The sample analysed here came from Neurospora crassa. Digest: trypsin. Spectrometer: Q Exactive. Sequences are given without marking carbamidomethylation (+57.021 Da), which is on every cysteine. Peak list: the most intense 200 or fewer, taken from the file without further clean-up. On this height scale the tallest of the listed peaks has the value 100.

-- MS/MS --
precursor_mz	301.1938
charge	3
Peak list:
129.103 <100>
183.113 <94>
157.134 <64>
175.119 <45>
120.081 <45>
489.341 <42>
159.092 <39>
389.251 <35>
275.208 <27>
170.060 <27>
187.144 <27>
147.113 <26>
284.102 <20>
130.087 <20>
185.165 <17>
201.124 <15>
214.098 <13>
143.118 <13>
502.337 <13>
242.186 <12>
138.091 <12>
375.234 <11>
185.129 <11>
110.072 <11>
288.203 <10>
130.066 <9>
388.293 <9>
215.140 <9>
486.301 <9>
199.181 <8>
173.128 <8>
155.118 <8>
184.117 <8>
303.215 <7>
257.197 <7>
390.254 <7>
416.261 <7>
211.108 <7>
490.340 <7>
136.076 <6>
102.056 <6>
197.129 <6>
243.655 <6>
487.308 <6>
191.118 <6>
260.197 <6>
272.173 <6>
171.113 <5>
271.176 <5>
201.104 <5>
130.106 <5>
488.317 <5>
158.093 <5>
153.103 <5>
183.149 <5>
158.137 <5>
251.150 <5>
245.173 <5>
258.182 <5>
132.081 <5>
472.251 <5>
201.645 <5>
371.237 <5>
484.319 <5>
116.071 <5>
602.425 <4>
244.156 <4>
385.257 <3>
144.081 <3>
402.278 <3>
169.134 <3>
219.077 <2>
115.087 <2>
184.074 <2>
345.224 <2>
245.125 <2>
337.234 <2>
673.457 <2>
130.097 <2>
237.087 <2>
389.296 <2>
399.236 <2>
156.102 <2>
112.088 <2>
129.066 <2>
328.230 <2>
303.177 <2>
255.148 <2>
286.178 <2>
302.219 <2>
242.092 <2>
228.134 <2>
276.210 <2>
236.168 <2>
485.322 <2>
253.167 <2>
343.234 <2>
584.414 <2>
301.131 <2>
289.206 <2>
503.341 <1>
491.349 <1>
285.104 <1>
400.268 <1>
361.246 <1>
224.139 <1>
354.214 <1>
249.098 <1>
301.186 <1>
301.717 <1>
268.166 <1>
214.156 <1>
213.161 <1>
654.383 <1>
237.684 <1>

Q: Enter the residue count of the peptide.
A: A total of 8 residues.

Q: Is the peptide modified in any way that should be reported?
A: Nope.

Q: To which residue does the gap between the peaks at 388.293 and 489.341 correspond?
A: Measured gap 101.048 versus residue mass 101.048: a match to threonine (T).

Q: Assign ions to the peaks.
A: 129.10: y1-H2O; 489.34: y4; 275.21: y2; 147.11: y1; 130.09: y1-NH3; 201.12: a2; 388.29: y3; 257.20: y2-H2O; 211.11: b2-H2O; 490.34: y4 iso1; 102.06: a1; 245.17: y4 2+; 258.18: y2-NH3; 602.43: y5; 337.23: y6 2+; 673.46: y6; 389.30: y3 iso1; 328.23: y6-H2O 2+; 276.21: y2 iso1; 236.17: y4-H2O 2+; 584.41: y5-H2O

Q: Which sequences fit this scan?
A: EVALTLKK
Posterior probability: 99%